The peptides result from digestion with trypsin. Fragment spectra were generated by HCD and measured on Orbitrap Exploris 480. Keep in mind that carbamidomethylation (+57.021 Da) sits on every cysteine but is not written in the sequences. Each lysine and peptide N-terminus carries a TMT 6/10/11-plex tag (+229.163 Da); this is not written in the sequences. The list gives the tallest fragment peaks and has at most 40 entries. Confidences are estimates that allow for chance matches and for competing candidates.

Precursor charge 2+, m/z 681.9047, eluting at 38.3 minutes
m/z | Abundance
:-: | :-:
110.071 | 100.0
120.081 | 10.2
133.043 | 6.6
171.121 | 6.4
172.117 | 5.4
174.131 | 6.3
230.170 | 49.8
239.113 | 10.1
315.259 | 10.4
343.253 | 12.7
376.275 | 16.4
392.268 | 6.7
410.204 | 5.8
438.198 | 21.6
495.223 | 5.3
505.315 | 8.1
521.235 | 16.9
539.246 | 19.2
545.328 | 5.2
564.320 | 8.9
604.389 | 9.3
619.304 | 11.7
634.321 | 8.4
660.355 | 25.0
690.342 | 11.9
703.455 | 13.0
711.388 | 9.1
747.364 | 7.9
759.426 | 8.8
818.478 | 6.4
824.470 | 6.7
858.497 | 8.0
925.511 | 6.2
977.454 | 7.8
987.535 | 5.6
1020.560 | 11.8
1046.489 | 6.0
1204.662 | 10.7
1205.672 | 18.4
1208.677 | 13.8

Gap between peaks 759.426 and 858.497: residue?
The distance between the peaks is 99.071, which fits the residue mass of valine (V), 99.068.

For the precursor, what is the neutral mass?
1361.795 Da, the result of (m/z minus 1.00728) times 2.

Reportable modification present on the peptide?
Yes, specifically oxidation on W2.

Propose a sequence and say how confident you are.
IW[Oxidation]DVVEK
Chance of being right: 90%
Could also be: none close

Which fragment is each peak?
intact tag 230.170
b3 660.355
y1 376.275
y4 703.455
b1 343.253
y6 1020.560
a1 315.259
y3 604.389
b4 759.426
y2 505.315
b5 858.497
y5 818.478
b6 987.535
b2 545.328

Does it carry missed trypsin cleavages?
None were missed.